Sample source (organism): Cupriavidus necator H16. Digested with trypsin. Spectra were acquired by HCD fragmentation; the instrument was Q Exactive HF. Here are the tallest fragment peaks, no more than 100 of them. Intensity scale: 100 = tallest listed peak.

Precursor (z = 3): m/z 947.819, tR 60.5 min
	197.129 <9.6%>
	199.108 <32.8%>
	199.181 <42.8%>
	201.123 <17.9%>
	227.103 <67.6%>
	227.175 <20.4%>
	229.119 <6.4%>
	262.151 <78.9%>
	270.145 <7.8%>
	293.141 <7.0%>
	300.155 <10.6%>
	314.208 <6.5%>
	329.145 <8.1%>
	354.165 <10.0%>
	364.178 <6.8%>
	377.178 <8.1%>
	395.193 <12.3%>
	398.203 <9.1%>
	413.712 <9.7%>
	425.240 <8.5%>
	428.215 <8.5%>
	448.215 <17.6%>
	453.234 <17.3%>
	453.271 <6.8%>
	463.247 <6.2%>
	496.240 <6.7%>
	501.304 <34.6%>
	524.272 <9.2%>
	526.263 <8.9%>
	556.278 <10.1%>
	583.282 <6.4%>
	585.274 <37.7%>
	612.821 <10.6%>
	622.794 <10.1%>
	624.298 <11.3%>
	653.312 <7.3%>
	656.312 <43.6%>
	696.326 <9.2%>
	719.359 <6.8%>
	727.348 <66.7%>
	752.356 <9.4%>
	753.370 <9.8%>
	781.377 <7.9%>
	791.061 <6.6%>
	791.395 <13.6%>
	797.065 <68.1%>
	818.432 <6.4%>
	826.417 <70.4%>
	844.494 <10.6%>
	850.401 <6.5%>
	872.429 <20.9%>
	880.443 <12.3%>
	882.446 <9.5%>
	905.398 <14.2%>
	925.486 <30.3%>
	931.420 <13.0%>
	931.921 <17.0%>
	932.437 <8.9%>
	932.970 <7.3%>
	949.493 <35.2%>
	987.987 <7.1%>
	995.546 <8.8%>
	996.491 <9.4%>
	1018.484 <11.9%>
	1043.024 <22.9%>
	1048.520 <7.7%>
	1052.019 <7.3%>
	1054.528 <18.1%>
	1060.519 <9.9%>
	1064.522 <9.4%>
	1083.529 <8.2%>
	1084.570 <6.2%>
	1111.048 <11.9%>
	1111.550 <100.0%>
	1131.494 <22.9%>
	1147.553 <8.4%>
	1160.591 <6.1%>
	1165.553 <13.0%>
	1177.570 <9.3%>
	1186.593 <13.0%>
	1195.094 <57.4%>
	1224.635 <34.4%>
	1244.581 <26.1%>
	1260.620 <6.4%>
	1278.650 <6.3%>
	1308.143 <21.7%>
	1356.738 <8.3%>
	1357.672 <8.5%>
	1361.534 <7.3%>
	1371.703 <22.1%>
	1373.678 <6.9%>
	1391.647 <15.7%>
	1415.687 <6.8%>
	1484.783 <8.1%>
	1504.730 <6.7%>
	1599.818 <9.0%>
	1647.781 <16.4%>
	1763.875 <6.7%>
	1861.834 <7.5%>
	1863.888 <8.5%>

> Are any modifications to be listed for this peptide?
Modifications to report: none.

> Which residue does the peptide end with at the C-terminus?
Arginine [R].

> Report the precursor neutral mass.
Evaluating 3 × (m/z − 1.00728) gives 2840.435 Da.

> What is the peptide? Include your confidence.
LLPEPATQQTYDLFLGEVVAAHADSR
ID confidence: very strong, 99%

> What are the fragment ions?
ion	m/z
internal PE-28	199.108
a2	199.181
internal DL-28	201.123
internal PE	227.103
b2	227.175
internal DL	229.119
y2	262.151
internal PAT	270.145
y5^2	293.141
internal LGE	300.155
y7^2	364.178
y3	377.178
internal PEPA	395.193
internal PATQ	398.203
y8^2	413.712
y4	448.215
b4	453.271
y9^2	463.247
internal PEPAT	496.240
internal PATQQ	526.263
y11^2	556.278
y5	585.274
y12^2	612.821
internal PEPATQ	624.298
y6	656.312
y7	727.348
y8	826.417
y24^3	872.429
y9	925.486
y18-17^2	987.987
y18^2	996.491
y19-17^2	1052.019
y10	1054.528
y19^2	1060.519
y20^2	1111.048
y11	1111.550
y22^2	1195.094
y12	1224.635
y24^2	1308.143
b12	1357.672
y13	1371.703
y14	1484.783
y15	1599.818